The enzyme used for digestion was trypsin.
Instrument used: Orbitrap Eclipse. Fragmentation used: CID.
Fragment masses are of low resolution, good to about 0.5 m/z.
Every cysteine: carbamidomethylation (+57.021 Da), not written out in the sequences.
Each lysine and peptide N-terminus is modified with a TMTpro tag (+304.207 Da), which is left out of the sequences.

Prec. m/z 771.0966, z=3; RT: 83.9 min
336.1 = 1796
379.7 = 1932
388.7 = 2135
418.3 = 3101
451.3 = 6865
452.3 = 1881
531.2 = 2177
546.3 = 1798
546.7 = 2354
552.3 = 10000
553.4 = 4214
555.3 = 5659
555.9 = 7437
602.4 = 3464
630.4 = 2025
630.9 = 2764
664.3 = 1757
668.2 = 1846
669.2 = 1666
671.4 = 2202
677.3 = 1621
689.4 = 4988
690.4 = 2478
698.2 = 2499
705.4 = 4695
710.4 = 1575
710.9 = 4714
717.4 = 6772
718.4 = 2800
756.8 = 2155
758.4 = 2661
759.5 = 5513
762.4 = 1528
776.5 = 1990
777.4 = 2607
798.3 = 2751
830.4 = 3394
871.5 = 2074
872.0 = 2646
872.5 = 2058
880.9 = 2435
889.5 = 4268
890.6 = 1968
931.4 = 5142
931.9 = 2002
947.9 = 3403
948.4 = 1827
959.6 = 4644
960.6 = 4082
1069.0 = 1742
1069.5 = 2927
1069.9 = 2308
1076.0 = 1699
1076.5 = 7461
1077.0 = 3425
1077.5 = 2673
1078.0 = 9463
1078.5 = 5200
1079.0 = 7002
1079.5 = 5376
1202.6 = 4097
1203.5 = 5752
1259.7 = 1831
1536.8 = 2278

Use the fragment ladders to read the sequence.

With a charge of 3+, the precursor at m/z 771.0966 amounts to 2310.268 Da as a neutral molecule.

From a start of water plus a proton (19.018), the y ions read from the C-terminal end:
y1 451.3: +432.3 = K(+304.21)
y2 552.3: +101.0 = T
y3 689.4: +137.1 = H
y4 776.5: +87.1 = S
y5 889.5: +113.0 = L/I
From the last y ion up to MH+: 1421.8 = an open gap

From a start of one proton (1.007), the b ions read from the N-terminal end:
b1 418.3: +417.3 = L/I with the terminal +304.21
b2 531.2: +112.9 = L/I
b3 602.4: +71.2 = A
b4 717.4: +115.0 = D
b5 830.4: +113.0 = L/I
b6 959.6: +129.2 = E
b8 1202.6: +243.0 = maybe D + Q, or E + N, or G + W, or R + S; order not shown
b9 1259.7: +57.1 = G

Across the two ladders, b 1259.7 to the complement of y 889.5: 163.1 = Y

From these steps alone: LLADLE[243.0]GYLSHTK. L is written for L/I.

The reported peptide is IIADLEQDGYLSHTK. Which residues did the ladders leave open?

243.0 Da is QD, whose residues add up to 243.086.
The peptide's calculated mass is 2310.272 Da.

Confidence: 99%
Identified fragments:
552.3  y2
451.3  y1
717.4  b4
555.3  y7(2+)
931.4  b14(2+)
689.4  y3
959.6  b6
889.5  y5
553.4  y2 isotope
1202.6  b8
602.4  b3
947.9  y14(2+)
830.4  b5
418.3  b1
718.4  b4 isotope
798.3  y11(2+)
758.4  y4-H2O
690.4  y3 isotope
880.9  b13(2+)
671.4  y3-H2O
531.2  b2
388.7  y4(2+)
871.5  y5-H2O or b13-H2O(2+)
630.4  b9(2+)
776.5  y4
890.6  y5 isotope
452.3  y1 isotope
1259.7  b9
546.3  y7-H2O(2+)
677.3  y9(2+)